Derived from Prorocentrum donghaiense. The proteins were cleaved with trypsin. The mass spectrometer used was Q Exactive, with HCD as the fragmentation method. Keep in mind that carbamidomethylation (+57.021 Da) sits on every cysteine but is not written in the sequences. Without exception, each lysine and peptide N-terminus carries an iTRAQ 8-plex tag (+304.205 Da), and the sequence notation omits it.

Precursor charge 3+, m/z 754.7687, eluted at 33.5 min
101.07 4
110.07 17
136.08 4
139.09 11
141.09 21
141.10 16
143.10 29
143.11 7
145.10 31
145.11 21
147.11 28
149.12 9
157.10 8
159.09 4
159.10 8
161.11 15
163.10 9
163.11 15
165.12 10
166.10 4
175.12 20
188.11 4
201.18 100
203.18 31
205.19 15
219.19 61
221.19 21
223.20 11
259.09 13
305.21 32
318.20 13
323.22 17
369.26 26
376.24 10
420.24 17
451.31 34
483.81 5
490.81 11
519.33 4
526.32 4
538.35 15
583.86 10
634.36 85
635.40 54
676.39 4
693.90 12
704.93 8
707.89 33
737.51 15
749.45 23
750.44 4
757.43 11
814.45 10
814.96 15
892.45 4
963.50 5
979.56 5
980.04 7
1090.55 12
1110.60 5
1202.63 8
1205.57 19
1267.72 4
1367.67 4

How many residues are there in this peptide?
It contains 12 residues.

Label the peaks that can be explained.
- 451.31: y1
- 538.35: y2
- 635.40: y3
- 318.20: y3(2+)
- 749.45: y4
- 1110.60: y7
- 737.51: b1
- 369.26: b1(2+)
- 490.81: b3(2+)
- 526.32: b4(2+)
- 1267.72: b6
- 634.36: b6(2+)
- 707.89: b7(2+)
- 757.43: b8(2+)
- 814.45: b9(2+)
- 159.09: immonium W
- 305.21: cleaved tag
- 814.96: b9(2+) iso1

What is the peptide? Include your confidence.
{"KWGATDFVNPSK": "99%"}

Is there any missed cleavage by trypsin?
Total missed: 1 (after K1).